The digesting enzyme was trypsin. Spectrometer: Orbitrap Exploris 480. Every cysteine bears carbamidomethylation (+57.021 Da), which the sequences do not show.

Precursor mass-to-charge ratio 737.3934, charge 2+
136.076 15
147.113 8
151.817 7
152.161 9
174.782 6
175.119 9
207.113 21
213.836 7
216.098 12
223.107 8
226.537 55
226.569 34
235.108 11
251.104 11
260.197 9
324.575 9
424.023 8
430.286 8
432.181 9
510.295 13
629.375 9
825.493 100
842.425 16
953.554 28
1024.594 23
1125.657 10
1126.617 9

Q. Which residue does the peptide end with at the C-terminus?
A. R = arginine.

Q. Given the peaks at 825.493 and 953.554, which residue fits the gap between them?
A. gap=128.061; residue=glutamine (Q); residue mass=128.059

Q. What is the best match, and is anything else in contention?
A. AYNTAQPVAQGVVR
How sure: confident, 99%

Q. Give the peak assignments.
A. 136.076 (immonium Y); 175.119 (y1); 207.113 (a2); 216.098 (int NT); 235.108 (b2); 629.375 (y6); 825.493 (y8); 953.554 (y9); 1024.594 (y10)

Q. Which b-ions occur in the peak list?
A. b2.

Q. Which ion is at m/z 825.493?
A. The peak at m/z 825.493 comes from y8, that is, the last 8 residues (PVAQGVVR), charge 1+.

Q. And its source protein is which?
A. Transcription factor hoxa13 (DAEQUDRAFT_744570, A0A165RHQ7, Daedalea quercina), residues 166 to 179 (shared; other genes: 1).